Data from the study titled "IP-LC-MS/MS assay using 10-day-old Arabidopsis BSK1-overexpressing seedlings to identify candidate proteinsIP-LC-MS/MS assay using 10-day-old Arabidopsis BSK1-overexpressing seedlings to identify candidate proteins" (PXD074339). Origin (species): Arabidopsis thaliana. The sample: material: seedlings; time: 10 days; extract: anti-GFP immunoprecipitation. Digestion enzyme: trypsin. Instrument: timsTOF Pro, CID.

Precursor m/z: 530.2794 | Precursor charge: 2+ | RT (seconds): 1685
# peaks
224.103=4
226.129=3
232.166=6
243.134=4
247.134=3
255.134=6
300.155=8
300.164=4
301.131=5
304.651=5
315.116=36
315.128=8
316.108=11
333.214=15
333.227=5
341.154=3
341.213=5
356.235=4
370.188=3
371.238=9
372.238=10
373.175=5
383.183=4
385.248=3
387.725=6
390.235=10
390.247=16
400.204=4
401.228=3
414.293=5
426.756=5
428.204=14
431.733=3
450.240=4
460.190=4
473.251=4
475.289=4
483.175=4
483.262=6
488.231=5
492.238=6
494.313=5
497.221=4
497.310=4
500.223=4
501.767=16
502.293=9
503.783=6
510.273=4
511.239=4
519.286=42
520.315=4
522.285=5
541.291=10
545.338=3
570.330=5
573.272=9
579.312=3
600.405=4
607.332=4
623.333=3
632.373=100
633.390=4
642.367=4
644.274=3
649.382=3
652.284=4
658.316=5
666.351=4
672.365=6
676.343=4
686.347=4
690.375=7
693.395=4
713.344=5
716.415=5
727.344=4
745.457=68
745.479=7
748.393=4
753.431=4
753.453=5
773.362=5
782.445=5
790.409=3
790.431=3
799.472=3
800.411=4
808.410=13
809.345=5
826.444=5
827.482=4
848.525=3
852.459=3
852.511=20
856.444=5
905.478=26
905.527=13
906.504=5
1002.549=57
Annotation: 333.214 [y3+]; 390.235 [y4+]; 519.286 [y5+]; 632.373 [y6+]; 745.457 [y7+]; 905.478 [y8+]; 1002.549 [y9+]; 501.767 [y9++]; 315.116 [b3+]; 428.204 [b4+]; 541.291 [b5+]; 727.344 [b7+]; 808.410 [b8-H2O+]; 400.204 [a4+]; 373.175 [internal EGVS]
Putative IDs:
  GPC(cam)LIEGVSK (prob. 85%)
  GPC(cam)IIEGVSK (prob. 15%)
Modified residues: carbamidomethylation on C3
Elemental formula: C45H78N12O15S
Mass error: +1.1 ppm
Intensity explained: 49%
Backbone bonds with an ion: 7 of 9
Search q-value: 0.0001
Measured neutral mass: 1058.544 Da
Order not fixed by the main ion series: V8-K10